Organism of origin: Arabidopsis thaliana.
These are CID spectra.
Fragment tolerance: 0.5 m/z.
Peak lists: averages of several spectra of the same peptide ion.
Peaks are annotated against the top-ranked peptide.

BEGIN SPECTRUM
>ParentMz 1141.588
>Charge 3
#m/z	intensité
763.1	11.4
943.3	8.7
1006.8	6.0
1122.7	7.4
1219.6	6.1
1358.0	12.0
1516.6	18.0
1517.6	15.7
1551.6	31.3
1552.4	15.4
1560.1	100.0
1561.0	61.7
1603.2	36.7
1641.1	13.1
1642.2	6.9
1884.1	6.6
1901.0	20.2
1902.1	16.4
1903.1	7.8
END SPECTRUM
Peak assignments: y15 1901.0, y25(2+) 1516.6, y15-NH3 1884.1, b15-H2O(2+) 1006.8, y22(2+) or b23(2+) 1358.0, y15 iso1 1902.1
Proposed peptide: (itraq8)-SGPYGQIFRPDNFVFGQSGAGNNWAK(itraq8)
Est. probability: 60%